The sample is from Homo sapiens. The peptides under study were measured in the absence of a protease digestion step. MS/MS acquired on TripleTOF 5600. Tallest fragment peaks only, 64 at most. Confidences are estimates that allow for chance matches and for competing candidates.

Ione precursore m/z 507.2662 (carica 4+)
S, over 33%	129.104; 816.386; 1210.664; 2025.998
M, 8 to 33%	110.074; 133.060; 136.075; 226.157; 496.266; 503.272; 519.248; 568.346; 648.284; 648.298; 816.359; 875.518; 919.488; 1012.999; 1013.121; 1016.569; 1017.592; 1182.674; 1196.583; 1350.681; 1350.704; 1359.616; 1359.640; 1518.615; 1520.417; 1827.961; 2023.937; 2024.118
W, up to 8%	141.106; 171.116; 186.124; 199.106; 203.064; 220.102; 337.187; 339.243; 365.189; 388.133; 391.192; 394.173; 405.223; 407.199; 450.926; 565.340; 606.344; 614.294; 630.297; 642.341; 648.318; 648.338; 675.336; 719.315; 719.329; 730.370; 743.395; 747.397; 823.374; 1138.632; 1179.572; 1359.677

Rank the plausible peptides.
1) TPKIQVYSRHPAENGKSN	near certain

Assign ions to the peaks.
{"y8": 816.386, "b10": 1210.664, "immonium H": 110.074, "y6": 648.298, "immonium Y": 136.075, "y12": 1359.640, "y16": 1827.961, "a10": 1182.674, "b13 3+": 503.272, "y5": 519.248, "y11": 1196.583, "b5": 568.346, "y1": 133.060, "b2": 199.106, "y7": 719.329, "y17 3+": 642.341, "y11-NH3": 1179.572, "y2-NH3": 203.064, "a2": 171.116}

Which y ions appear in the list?
y1, y5, y6, y7, y8, y11, y12, y16 and y17.

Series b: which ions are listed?
b2, b5, b10 and b13.

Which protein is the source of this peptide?
Beta-2-microglobulin (B2M, P61769), residues 24 to 41.

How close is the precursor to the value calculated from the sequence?
The m/z should be 507.2671 in theory, so the error is -1.7 ppm.